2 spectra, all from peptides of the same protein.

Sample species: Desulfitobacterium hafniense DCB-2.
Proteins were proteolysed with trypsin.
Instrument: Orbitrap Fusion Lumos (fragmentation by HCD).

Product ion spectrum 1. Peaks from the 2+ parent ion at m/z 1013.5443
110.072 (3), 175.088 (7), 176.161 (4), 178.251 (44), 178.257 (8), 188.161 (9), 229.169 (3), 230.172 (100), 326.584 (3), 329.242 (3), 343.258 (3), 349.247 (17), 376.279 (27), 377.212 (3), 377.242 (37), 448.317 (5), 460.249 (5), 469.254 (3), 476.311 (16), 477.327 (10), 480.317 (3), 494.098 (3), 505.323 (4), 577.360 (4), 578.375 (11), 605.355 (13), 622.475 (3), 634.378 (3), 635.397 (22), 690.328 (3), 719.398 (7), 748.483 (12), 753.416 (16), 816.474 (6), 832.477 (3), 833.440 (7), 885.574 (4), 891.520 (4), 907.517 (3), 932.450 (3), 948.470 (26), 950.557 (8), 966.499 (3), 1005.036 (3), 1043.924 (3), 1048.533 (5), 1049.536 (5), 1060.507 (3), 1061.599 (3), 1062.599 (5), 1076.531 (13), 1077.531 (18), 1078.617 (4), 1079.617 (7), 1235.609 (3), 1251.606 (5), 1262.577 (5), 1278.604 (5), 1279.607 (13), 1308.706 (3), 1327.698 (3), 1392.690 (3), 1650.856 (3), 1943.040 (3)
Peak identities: 230.17 = intact tag; 377.24 = b(1); 376.28 = y(1); 948.47 = b(6); 635.40 = y(4); 349.25 = a(1); 476.31 = b(2); 605.36 = b(3); 1076.53 = b(7); 748.48 = y(5); 578.38 = y(3); 477.33 = y(2); 950.56 = y(6); 719.40 = b(4); 833.44 = b(5); 1049.54 = a(7) isotope; 448.32 = a(2); 1278.60 = b(8); 1048.53 = a(7); 577.36 = a(3); 1078.62 = y(7); 1005.04 = p-NH3++; 1061.60 = y(7)-NH3
Shortlist: {"(+229.16)-FVENNDQW(+15.99)LGTTK(+229.16)": "90%"}

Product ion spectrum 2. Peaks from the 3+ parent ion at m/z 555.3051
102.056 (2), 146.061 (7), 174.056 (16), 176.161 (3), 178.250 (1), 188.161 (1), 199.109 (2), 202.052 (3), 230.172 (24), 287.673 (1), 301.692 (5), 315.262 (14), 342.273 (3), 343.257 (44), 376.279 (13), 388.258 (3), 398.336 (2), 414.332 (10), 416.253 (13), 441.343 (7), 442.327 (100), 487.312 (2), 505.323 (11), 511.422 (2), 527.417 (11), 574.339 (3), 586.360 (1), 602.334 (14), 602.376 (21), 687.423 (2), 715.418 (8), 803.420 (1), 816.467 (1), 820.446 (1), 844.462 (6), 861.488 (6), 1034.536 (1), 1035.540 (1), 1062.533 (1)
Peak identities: 230.17 = intact tag; 602.38 = y(3); 602.33 = b(2); 376.28 = y(1); 416.25 = b(1); 505.32 = y(2); 715.42 = b(3); 844.46 = b(4); 301.69 = y(3)++; 574.34 = a(2); 388.26 = a(1); 487.31 = y(2)-H2O; 687.42 = a(3); 102.06 = immonium E; 816.47 = a(4); 803.42 = y(4)-NH3; 1035.54 = a(5) isotope; 820.45 = y(4); 1034.54 = a(5); 1062.53 = b(5)
Shortlist: {"(+229.16)-WWLEW(+31.99)PEK(+229.16)": "90%"}

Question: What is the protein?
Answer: 3-chloro-4-hydroxyphenylacetate reductive dehalogenase (cprA, P81594).

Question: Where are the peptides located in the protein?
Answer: FVENNDQWLGTTK (72-84), WWLEWPEK (434-441).

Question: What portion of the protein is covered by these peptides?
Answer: Residue count: 21 covered of 445 total (5%).